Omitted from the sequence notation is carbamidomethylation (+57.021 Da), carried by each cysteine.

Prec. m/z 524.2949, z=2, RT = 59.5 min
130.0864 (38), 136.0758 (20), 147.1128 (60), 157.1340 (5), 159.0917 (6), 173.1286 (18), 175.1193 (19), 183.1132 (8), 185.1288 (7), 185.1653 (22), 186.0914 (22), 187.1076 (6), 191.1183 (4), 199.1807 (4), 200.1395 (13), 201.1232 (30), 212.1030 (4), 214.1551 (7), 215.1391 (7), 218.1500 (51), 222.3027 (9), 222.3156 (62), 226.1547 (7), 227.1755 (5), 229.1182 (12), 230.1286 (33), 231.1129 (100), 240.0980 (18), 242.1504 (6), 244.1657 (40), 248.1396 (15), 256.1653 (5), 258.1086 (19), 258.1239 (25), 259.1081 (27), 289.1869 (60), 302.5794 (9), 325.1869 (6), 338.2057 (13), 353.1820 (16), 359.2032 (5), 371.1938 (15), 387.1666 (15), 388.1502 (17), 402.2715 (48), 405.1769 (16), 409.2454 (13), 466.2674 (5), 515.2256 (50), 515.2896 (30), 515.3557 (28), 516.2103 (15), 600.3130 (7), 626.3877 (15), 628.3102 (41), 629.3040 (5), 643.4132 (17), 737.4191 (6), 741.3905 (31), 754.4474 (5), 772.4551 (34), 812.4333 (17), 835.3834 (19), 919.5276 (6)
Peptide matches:
* QFEQILAAK - firm, 99%
Monoisotopic mass: 1046.5760 Da; Precursor mass error: -0.8 ppm; Share of listed intensity explained: 62%; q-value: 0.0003; From protein: Endo-1,3,1,4-beta-D-glucanase (KK1_004469, A0A151STR4); Location: 183-191; Measured neutral mass: 1046.575 Da; Residues the ladder does not order: none
Ion assignments: y1-NH3 at 130.0864, y1 at 147.1128, LA-CO internal at 157.1340, LA internal at 185.1288, IL-CO internal at 199.1807, y2-H2O at 200.1395, y2-NH3 at 201.1232, QI-CO internal at 214.1551, y2 at 218.1500, IL internal at 227.1755, EQ-H2O internal at 240.0980, QI internal at 242.1504, a2 at 248.1396, LAA internal at 256.1653, EQ internal at 258.1086, b2-H2O at 258.1239, b2-NH3 at 259.1081, y3 at 289.1869, EQI-H2O internal at 353.1820, EQI internal at 371.1938, b3-H2O at 387.1666, b3-NH3 at 388.1502, y4 at 402.2715, b3 at 405.1769, b4-H2O at 515.2256, prec-H2O 2+ at 515.2896, y5 at 515.3557, b4-NH3 at 516.2103, y6-NH3 at 626.3877, b5-H2O at 628.3102, y6 at 643.4132, b6-H2O at 741.3905, y7-H2O at 754.4474, y7 at 772.4551, b7-H2O at 812.4333, y8 at 919.5276

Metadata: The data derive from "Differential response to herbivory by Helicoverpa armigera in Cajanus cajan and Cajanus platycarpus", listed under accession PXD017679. The origin of the sample is Cajanus cajan. Leaf protein extraction, FASP digestion with trypsin, C18 stage-tip cleanup, LC-MS/MS on Q Exactive HF. Experimental condition: material: leaf. Peptides were produced with trypsin as the protease. Acquired on Q Exactive HF.